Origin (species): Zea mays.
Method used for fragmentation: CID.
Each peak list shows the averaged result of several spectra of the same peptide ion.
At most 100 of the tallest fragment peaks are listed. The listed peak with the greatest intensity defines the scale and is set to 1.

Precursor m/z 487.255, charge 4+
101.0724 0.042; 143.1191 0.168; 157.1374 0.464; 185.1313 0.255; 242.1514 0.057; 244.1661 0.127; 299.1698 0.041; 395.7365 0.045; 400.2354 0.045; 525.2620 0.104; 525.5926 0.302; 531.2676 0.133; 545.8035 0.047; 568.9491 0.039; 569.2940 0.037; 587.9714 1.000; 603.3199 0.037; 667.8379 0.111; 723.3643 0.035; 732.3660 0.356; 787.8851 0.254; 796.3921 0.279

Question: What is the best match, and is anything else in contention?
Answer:
1) ALGLQEEDGKDATRAFPK (99%)

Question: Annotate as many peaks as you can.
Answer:
244.1661	y2
395.7365	y7 2+
545.8035	y10 2+
603.3199	y11 2+
667.8379	y12 2+
732.3660	y13 2+
796.3921	y14 2+
531.2676	y14 3+
568.9491	y15 3+
587.9714	y16 3+
185.1313	b2
242.1514	b3
787.8851	y14-NH3 2+
723.3643	b7-H2O
157.1374	a2
299.1698	internal GLQ
400.2354	internal ATRA
101.0724	imm. Q

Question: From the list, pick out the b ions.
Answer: b2 and b3.